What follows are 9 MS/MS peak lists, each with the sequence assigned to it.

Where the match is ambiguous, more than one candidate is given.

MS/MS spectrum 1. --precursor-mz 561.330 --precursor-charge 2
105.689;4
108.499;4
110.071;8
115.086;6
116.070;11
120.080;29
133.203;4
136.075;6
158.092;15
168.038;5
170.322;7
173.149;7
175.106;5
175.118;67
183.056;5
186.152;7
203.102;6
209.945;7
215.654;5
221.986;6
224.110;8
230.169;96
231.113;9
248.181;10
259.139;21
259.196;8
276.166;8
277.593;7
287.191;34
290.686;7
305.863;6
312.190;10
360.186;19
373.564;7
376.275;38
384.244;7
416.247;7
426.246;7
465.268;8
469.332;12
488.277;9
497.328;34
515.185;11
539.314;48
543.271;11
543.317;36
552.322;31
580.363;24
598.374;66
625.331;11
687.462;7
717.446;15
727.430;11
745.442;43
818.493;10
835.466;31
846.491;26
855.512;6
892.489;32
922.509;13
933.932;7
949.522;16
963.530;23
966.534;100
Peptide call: [+229.1629]-GPLTFTTR (confident)
Source protein: Myosin heavy chain 14 (MYH14, A0A8C0SH75)
Species: Canis lupus
Residues the ladder does not order: none
What each peak is: [(175.12, "y1"), (276.17, "y2"), (625.33, "y5"), (835.47, "y7"), (287.19, "b1"), (384.24, "b2"), (497.33, "b3"), (598.37, "b4"), (745.44, "b5"), (846.49, "b6"), (158.09, "y1-NH3"), (259.14, "y2-NH3"), (360.19, "y3-NH3"), (580.36, "b4-H2O"), (727.43, "b5-H2O"), (259.20, "a1"), (469.33, "a3"), (717.45, "a5"), (818.49, "a6"), (552.32, "parent-H2O^2+"), (175.11, "int(TT-CO)"), (203.10, "int(TT)"), (312.19, "int(PLT)"), (120.08, "imm. F"), (230.17, "whole tag")]

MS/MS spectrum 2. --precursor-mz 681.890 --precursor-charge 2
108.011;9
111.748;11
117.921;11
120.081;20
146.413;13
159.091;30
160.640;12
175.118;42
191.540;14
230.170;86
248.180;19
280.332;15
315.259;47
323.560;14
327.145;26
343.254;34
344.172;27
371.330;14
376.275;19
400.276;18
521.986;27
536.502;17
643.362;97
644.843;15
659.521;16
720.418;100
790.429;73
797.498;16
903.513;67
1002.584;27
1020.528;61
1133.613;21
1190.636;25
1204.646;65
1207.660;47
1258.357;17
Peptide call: [+229.1629]-IGGADFLVWR (confident)
Residues the ladder does not order: G3-D5
What each peak is: [(175.12, "y1"), (720.42, "y5"), (1020.53, "y9"), (343.25, "b1"), (400.28, "b2"), (643.36, "b5"), (790.43, "b6"), (903.51, "b7"), (1002.58, "b8"), (344.17, "y2-NH3"), (315.26, "a1"), (120.08, "imm. F"), (159.09, "imm. W"), (230.17, "whole tag")]

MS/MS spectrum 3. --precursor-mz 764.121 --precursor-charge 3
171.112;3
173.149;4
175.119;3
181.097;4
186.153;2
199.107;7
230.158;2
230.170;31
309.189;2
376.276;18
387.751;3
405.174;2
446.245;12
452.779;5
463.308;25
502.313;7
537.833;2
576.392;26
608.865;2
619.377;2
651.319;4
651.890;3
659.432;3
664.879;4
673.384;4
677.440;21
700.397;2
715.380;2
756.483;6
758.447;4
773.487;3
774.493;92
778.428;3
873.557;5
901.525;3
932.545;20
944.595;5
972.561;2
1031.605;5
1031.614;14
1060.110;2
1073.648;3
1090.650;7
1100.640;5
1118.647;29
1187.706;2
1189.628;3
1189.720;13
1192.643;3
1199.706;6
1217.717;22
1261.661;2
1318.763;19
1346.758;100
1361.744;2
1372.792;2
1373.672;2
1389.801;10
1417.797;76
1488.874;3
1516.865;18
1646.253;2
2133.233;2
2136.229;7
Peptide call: [+229.1629]-TDK[+229.1629]EVSVEAVPTLSK[+229.1629] (confident)
Residues the ladder does not order: T1-D2, K3-E4
What each peak is: [(376.28, "y1"), (463.31, "y2"), (576.39, "y3"), (677.44, "y4"), (774.49, "y5"), (387.75, "y5^2+"), (873.56, "y6"), (944.60, "y7"), (1073.65, "y8"), (446.25, "b2"), (932.55, "b4"), (1031.61, "b5"), (1118.65, "b6"), (1217.72, "b7"), (1346.76, "b8"), (1417.80, "b9"), (1516.87, "b10"), (659.43, "y4-H2O"), (756.48, "y5-H2O"), (1100.64, "b6-H2O"), (1199.71, "b7-H2O"), (664.88, "b8-H2O^2+"), (700.40, "b9-H2O^2+"), (1090.65, "a6"), (1189.72, "a7"), (1318.76, "a8"), (1389.80, "a9"), (1488.87, "a10"), (758.45, "parent-NH3^3+"), (171.11, "int(AV)"), (181.10, "int(PT-H2O)"), (199.11, "int(PT)"), (230.17, "whole tag")]

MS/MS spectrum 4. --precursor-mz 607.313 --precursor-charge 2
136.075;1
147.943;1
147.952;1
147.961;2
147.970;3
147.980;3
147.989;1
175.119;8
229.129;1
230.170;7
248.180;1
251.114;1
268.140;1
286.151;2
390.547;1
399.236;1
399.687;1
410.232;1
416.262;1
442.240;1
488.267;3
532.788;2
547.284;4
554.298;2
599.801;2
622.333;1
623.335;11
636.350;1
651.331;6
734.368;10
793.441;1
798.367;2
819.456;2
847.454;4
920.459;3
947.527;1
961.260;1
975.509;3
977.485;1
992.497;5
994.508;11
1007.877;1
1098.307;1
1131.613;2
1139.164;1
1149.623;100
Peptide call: [+229.1629]-GNSYM[+15.9949]IQR (fairly confident)
Residues the ladder does not order: G1-S3, I6-Q7
What each peak is: [(175.12, "y1"), (416.26, "y3"), (488.27, "b3"), (651.33, "b4"), (798.37, "b5"), (286.15, "y2-NH3"), (399.24, "y3-NH3"), (734.37, "b5-CH4SO"), (847.45, "b6-CH4SO"), (975.51, "b7-CH4SO"), (623.34, "a4"), (136.08, "imm. Y"), (230.17, "whole tag")]

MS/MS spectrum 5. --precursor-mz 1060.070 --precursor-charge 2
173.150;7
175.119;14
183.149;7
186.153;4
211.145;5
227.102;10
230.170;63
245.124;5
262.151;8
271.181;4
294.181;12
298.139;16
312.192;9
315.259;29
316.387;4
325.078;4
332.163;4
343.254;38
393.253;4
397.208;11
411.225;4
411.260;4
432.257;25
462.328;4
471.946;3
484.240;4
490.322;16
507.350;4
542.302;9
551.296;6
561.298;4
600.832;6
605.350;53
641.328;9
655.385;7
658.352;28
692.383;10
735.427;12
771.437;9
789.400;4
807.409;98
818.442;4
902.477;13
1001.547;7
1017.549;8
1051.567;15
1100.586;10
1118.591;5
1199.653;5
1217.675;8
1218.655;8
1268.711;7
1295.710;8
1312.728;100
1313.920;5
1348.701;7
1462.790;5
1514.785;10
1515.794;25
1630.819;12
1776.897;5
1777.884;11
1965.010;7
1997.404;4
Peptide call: [+229.1629]-LFDSDPITVMIPEAVSR (confident)
Source protein: Clusterin (CLU, P25473)
Species: Canis lupus
Residues the ladder does not order: P6-I7, A14-V15
What each peak is: [(175.12, "y1"), (262.15, "y2"), (432.26, "y4"), (561.30, "y5"), (658.35, "y6"), (771.44, "y7"), (902.48, "y8"), (1001.55, "y9"), (1312.73, "y12"), (1514.79, "y14"), (1776.90, "y16"), (343.25, "b1"), (490.32, "b2"), (605.35, "b3"), (692.38, "b4"), (807.41, "b5"), (1017.55, "b7"), (1118.59, "b8"), (1348.70, "b10"), (245.12, "y2-NH3"), (641.33, "y6-NH3"), (1295.71, "y12-NH3"), (789.40, "b5-H2O"), (1100.59, "b8-H2O"), (1199.65, "b9-H2O"), (315.26, "a1"), (462.33, "a2"), (183.15, "int(PI-CO)"), (211.15, "int(PI)"), (227.10, "int(PE)"), (294.18, "int(PIT-H2O)"), (298.14, "int(PEA)"), (312.19, "int(PIT)"), (332.16, "int(TVM)"), (397.21, "int(PEAV)"), (411.23, "int(IPEA)"), (411.26, "int(PITV)"), (484.24, "int(PEAVS)"), (542.30, "int(PITVM)"), (655.39, "int(PITVMI)"), (230.17, "whole tag")]

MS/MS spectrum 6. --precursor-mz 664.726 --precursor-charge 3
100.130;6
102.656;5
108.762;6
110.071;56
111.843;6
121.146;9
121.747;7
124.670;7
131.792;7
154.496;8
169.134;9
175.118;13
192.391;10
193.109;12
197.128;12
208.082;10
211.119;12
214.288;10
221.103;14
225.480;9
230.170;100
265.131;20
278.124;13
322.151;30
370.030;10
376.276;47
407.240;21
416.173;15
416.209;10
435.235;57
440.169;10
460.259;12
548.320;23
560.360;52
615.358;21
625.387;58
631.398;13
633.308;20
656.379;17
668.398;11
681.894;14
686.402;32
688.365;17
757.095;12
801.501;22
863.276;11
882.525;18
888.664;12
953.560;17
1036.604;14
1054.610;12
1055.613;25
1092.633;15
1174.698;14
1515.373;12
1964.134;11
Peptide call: [+229.1629]-GLAGGTPVATHLGAPSK[+229.1629] (confident)
Residues the ladder does not order: G1-T6, P7-V8, L12-G13, P15-S16
What each peak is: [(376.28, "y1"), (560.36, "y3"), (631.40, "y4"), (801.50, "y6"), (686.40, "b6"), (882.53, "b8"), (953.56, "b9"), (1054.61, "b10"), (1092.63, "y9-H2O"), (668.40, "b6-H2O"), (1036.60, "b10-H2O"), (110.07, "imm. H"), (230.17, "whole tag")]

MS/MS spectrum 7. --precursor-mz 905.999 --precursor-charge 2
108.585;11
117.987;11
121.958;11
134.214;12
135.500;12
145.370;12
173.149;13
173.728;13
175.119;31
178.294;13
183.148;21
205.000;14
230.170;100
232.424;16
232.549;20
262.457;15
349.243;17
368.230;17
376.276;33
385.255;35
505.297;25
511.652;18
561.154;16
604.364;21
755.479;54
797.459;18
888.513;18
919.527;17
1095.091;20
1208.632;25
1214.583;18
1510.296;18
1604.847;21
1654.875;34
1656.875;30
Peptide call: [+229.1629]-FGAVYSSDGTLVPIR (fairly confident)
Source protein: Caspase 10 (CASP10, A0A8C0TGH3)
Species: Canis lupus
Residues the ladder does not order: F1-A3, Y5-D8, G9-T10, L11-V12, P13-I14
What each peak is: [(175.12, "y1"), (385.26, "y3"), (755.48, "y7"), (505.30, "b3"), (604.36, "b4"), (1214.58, "b10"), (368.23, "y3-NH3"), (349.24, "a1"), (230.17, "whole tag")]

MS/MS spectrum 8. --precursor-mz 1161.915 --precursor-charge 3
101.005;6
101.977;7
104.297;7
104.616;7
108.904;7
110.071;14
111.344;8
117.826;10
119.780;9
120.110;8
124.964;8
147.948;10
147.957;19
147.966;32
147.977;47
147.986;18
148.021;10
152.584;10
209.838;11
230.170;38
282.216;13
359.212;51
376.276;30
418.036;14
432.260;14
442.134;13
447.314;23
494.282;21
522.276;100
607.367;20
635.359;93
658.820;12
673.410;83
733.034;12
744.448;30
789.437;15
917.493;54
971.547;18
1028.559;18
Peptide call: [+229.1629]-EYIPGQPPLSQSSHSTAGSESSGPEAPEAK[+229.1629] (fairly confident)
Source protein: Bifunctional glutamate/proline--tRNA ligase (EPRS1, A0A8P0SFT2)
Species: Canis lupus
Residues the ladder does not order: P4-G5, P7-E25, P27-E28
What each peak is: [(376.28, "y1"), (447.31, "y2"), (673.41, "y4"), (744.45, "y5"), (359.21, "b1"), (522.28, "b2"), (635.36, "b3"), (789.44, "b5"), (917.49, "b6"), (494.28, "a2"), (607.37, "a3"), (110.07, "imm. H"), (230.17, "whole tag")]

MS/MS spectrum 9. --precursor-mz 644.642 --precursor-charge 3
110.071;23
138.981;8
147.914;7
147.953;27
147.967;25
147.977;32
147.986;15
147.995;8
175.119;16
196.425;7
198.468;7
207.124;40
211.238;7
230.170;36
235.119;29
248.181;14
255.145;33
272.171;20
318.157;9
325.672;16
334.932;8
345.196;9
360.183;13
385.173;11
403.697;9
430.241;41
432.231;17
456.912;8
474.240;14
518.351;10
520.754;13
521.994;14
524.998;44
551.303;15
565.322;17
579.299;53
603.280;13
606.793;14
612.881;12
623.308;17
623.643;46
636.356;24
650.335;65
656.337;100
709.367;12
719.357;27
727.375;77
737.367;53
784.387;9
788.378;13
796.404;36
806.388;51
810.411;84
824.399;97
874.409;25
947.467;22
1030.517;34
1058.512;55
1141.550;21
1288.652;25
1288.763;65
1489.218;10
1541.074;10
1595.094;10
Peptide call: [+229.1629]-DSFASSPHM[+15.9949]APEASPR (confident)
Source protein: KIAA1217 (KIAA1217, A0A8P0S9T5)
Species: Canis lupus
Residues the ladder does not order: P7-H8, P11-E12, A13-S14
What each peak is: [(175.12, "y1"), (272.17, "y2"), (430.24, "y4"), (656.34, "y6"), (727.38, "y7"), (874.41, "y8"), (345.20, "b1"), (432.23, "b2"), (579.30, "b3"), (650.34, "b4"), (737.37, "b5"), (824.40, "b6"), (1058.51, "b8"), (603.28, "b9^2+"), (255.15, "y2-NH3"), (709.37, "y7-H2O"), (810.41, "y8-CH4SO"), (947.47, "y9-CH4SO"), (719.36, "b5-H2O"), (806.39, "b6-H2O"), (520.75, "b8-H2O^2+"), (1141.55, "b9-CH4SO"), (551.30, "a3"), (796.40, "a6"), (1030.52, "a8"), (623.31, "parent-CH4SO^3+"), (207.12, "int(PH-CO)"), (235.12, "int(PH)"), (385.17, "int(PEAS)"), (110.07, "imm. H"), (230.17, "whole tag")]

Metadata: The sample originates from Canis lupus familiaris. Digestion of the proteins employed trypsin. For these measurements the instrument was Orbitrap Fusion Lumos.